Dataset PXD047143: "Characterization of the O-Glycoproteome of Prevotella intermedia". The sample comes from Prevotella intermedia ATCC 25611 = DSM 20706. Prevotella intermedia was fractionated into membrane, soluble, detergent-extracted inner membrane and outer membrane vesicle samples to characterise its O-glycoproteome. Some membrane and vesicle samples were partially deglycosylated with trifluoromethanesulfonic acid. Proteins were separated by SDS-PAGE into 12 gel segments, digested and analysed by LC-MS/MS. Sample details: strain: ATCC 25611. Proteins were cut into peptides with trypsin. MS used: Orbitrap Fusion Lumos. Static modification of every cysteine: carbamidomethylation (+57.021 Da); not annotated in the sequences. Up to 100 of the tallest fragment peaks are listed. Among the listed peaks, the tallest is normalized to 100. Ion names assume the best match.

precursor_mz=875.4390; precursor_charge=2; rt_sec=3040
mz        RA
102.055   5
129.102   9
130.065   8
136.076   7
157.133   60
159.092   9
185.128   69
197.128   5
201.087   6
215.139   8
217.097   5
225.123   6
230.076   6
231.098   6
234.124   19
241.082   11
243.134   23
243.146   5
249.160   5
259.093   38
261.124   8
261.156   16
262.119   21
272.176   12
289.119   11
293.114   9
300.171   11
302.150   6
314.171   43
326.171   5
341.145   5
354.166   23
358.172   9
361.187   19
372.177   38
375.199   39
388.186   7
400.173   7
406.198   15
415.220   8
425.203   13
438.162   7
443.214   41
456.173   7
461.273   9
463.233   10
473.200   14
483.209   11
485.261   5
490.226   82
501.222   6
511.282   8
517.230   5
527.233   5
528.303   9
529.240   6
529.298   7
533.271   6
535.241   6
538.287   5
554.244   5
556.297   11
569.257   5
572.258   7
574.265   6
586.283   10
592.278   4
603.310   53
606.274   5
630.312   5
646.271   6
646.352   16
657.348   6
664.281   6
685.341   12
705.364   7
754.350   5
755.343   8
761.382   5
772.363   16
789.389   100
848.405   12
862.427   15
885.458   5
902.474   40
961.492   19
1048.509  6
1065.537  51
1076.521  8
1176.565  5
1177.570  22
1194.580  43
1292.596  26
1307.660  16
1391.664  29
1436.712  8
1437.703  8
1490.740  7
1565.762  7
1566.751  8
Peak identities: y_2 +NK = 261.156, y_3 +N = 375.199, y_4 +D = 490.226, y_5 +I = 603.310, y_6 +W = 789.389, y_7 +I = 902.474, y_8 +Y = 1065.537, y_8^2 = 533.271, y_9 +E = 1194.580, y_10 +L = 1307.660, y_11 +E = 1436.712, y_12 +E = 1565.762, b_2 +AL = 185.128, b_3 +E = 314.171, b_4 +E = 443.214, b_5 +L = 556.297, b_6 +E = 685.341, b_7 +Y = 848.405, b_8 +I = 961.492, y_1-H2O = 129.102, y_2-H2O = 243.146, y_3-NH3 = 358.172, y_4-NH3 = 473.200, y_5-NH3 = 586.283, y_6-NH3 = 772.363, y_8-NH3 = 1048.509, y_9-H2O = 1176.565, b_4-H2O = 425.203, b_5-H2O = 538.287, a_2 = 157.133, a_4 = 415.220, a_5 = 528.303, a_6 = 657.348, LE-CO internal = 215.139, LE-H2O internal = 225.123, DN internal = 230.076, EE-CO internal = 231.098, EE-H2O internal = 241.082, LE internal = 243.134, EE internal = 259.093, IW-CO internal = 272.176, EY internal = 293.114, IW internal = 300.171, LEE-H2O internal = 354.166, LEE internal = 372.177, LEY-H2O internal = 388.186, LEY internal = 406.198, YIW internal = 463.233, LEEL internal = 485.261, EELE internal = 501.222, WIDN internal = 529.240, ELEY internal = 535.241, EYIW internal = 592.278, immonium E = 102.055, immonium Y = 136.076, immonium W = 159.092, y_11+i = 1437.703
Interpretation: ALEELEYIWIDNNK
Assignment confidence: 0.99
PTMs: none
Formula: C80H120N18O26
Calculated monoisotopic mass: 1748.8621 Da
Mass error: +0.8 ppm
Matched intensity: 74%
Backbone bonds with an ion: 11 of 13
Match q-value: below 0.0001
Order taken from the database: A1-L2, N13-K14